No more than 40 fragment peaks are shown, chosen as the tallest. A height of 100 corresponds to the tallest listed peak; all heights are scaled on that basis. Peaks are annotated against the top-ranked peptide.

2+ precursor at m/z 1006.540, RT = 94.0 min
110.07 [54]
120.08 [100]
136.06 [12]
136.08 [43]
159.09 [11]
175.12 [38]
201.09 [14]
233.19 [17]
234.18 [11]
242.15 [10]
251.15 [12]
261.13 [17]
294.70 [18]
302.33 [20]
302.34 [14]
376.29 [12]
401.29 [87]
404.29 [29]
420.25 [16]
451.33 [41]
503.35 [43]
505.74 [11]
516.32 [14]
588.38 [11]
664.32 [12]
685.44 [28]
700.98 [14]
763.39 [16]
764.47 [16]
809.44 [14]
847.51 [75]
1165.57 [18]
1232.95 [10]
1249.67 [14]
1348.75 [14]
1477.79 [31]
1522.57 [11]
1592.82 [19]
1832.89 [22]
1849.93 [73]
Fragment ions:
* 175.12 = y(1) +R
* 401.29 = y(3) +LI
* 516.32 = y(4) +D
* 847.51 = y(7) +AFL
* 1249.67 = y(11)
* 1348.75 = y(12) +V
* 1477.79 = y(13) +E
* 1592.82 = y(14) +D
* 420.25 = b(1) +[TMTpro]-N[Deamidated]
* 664.32 = b(3) +DE
* 763.39 = b(4) +V
* 1165.57 = b(8)
* 120.08 = imm(F)
Match: [TMTpro]-N[Deamidated]DEVSSLDAFLDLIR
Certainty: almost certain
Molecular formula: C82[13C]7H143N19[15N]2O31
Monoisotopic mass: 2011.0434 Da
Intensity explained: 44%
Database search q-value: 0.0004
Organism: Mus musculus
Observed mass: 2011.065 Da
Order taken from the database: S5-D8, A9-L11

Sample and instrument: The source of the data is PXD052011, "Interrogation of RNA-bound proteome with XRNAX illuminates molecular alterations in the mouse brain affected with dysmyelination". The analysed material came from Mus musculus. Sample details: material: whole brain. Digestion: trypsin. Fragment spectra were generated by HCD and measured on Q Exactive HF-X.